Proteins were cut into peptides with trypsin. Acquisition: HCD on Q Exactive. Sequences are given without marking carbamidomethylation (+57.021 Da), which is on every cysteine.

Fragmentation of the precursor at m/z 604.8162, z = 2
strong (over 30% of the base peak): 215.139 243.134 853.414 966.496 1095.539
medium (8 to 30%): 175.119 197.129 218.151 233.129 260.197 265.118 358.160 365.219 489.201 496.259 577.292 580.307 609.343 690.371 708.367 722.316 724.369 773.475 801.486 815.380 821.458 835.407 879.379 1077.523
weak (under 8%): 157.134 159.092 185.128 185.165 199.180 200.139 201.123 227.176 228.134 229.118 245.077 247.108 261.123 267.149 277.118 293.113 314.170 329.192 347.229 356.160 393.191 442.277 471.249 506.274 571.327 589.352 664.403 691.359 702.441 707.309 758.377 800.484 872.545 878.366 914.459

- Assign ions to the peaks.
  218.151 y2 +AK, 365.219 y3 +F, 496.259 y4 +M, 609.343 y5 +L, 724.369 y6 +D, 853.414 y7 +E, 966.496 y8 +I, 1095.539 y9 +E, 243.134 b2 +IE, 200.139 y2-18, 201.123 y2-17, 835.407 y7-18, 1077.523 y9-18, 215.139 a2, 229.118 internal-DL, 245.077 internal-ED, 358.160 internal-IED, 489.201 internal-EDLM

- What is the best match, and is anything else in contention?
  IEIEDLMFAK
Confidence: secure, 99%
Runners-up: none

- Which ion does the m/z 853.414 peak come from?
  mz=853.414; ion=y7; description=the last 7 residues (EDLMFAK), charge 1+

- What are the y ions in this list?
  y2, y3, y4, y5, y6, y7, y8 and y9.

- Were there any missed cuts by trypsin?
  There are none.

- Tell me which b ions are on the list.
  b2.